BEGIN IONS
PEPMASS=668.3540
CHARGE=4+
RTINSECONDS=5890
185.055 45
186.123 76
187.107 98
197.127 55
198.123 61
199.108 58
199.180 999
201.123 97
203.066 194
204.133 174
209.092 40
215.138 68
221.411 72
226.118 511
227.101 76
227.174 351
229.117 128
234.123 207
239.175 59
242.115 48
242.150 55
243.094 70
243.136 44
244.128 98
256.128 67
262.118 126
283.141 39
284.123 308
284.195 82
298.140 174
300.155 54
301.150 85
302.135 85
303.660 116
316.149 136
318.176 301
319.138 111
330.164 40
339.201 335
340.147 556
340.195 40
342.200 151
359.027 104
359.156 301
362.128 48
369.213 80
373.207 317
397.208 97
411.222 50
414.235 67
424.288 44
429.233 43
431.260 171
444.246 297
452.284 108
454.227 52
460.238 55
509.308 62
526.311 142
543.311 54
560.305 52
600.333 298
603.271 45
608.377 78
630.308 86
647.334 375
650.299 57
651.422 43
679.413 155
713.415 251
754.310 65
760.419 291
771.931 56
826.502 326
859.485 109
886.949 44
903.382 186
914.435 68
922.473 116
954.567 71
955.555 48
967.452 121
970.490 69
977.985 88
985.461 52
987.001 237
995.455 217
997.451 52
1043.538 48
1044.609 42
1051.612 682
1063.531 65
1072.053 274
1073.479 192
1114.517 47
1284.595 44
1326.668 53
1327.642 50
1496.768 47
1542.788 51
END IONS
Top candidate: ILDSVGIEADDDRLNK(+57.02)VISELNGK
Match confidence: 0.90
PTMs: carbamidomethylation on K16; Calculated mass: 2669.3872 Da; Matched intensity: 44%; Bond coverage: 16 of 23; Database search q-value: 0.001; From protein: Large ribosomal subunit protein P2 (RPLP2, P05387); Location: 26-49; Species: Homo sapiens; Precursor neutral mass: 2669.387 Da; Order taken from the database: A9-D11, D12-N15, G23-K24
Fragment ions:
186.123 → y2-H2O
187.107 → y2-NH3
199.180 → a2
204.133 → y2
226.118 → internal-SVG-H2O
227.174 → b2
244.128 → internal-SVG
284.123 → internal-DSV-H2O
298.140 → internal-LDS-H2O
300.155 → internal-GIE
301.150 → y3-NH3
302.135 → internal-DSV
316.149 → internal-LDS
318.176 → y3
330.164 → internal-ISE
342.200 → b3
359.156 → internal-DSVG
411.222 → b4-H2O
414.235 → y4-NH3
429.233 → b4
431.260 → y4
560.305 → y5
630.308 → y6-NH3
647.334 → y6
760.419 → y7
771.931 → y13 2+
859.485 → y8
922.473 → y16 2+
977.985 → y17-H2O 2+
987.001 → y17 2+
1043.538 → y18 2+
1044.609 → y9
1063.531 → y19-NH3 2+
1072.053 → y19 2+

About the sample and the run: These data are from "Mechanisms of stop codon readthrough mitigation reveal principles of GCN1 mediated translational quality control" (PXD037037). Organisms in this study: Caenorhabditis elegans and Homo sapiens. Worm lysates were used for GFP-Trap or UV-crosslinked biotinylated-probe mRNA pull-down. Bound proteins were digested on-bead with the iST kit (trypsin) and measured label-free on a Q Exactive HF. Protease: trypsin. MS2 spectra: HCD, acquired on Q Exactive HF.